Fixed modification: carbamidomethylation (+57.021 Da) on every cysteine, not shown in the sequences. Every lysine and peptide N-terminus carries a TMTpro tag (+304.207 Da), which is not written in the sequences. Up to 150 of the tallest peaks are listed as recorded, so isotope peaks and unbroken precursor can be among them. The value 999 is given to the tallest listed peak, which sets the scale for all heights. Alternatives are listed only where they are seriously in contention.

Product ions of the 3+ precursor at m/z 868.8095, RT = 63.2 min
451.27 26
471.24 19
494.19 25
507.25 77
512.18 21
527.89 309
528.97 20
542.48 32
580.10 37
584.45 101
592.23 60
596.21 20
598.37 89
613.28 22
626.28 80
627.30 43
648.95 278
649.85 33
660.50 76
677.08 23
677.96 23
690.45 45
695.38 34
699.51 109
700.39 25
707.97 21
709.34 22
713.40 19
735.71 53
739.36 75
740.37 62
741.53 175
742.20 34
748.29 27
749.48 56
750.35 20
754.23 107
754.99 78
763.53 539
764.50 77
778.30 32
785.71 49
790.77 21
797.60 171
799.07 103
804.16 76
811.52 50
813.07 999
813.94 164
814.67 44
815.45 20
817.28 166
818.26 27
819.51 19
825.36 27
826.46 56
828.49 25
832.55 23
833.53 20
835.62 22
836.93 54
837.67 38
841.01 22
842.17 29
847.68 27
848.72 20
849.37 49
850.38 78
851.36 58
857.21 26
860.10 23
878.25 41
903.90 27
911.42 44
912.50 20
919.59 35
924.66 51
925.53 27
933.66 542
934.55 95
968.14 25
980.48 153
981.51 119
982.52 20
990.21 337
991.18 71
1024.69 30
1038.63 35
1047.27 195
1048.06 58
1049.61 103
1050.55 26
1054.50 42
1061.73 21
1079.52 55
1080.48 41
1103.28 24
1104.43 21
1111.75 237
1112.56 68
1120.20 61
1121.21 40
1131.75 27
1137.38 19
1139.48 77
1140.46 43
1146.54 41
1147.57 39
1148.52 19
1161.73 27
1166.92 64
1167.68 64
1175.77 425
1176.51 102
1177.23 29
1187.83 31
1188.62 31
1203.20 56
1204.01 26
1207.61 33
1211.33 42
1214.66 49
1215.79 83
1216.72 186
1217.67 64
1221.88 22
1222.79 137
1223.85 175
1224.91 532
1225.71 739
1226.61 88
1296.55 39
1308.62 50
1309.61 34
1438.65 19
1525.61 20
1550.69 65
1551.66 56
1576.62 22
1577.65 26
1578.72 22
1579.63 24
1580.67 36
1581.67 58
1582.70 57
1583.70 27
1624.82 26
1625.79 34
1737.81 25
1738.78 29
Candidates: {"SDKDLETQVIQLNEQVH": "confident"}
PTMs: only the fixed ones; Formula: C100[13C]14H188N26[15N]4O38; Precursor error: +0.6 ppm; Cleavages seen: 13 of 16; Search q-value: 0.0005; Taxon: Homo sapiens; Observed mass: 2603.407 Da
Annotated peaks: b9++ 813.07, b11++ 933.66, b8++ 763.53, b16++ 1224.91, b15++ 1175.77, b12++ 990.21, b4++ 527.89, b6++ 648.95, b14++ 1111.75, b13++ 1047.27, y8 980.48, y8 13C 981.51, b7++ 699.51, y15++ 1049.61, b5++ 584.45, y5 626.28, b2 507.25, y6 739.36, b5 1167.68, y9 1079.52, y11 1308.62, y5 13C 627.30, b4 1054.50, y9 13C 1080.48, y11 13C 1309.61, y10 1207.61, b9 1624.82, y4 512.18

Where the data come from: Organism(s): Homo sapiens. Recorded for this sample: material: retina (macular punch inferior to fovea); mixed in multiplex: post-mortem interval 12 h and 18 h, 7 donors; fraction: high pH fraction 22% acetonitrile. Digestion protease: trypsin. Which instrument and fragmentation? Orbitrap Eclipse and CID. Fragment masses are of low resolution, good to about 0.5 m/z.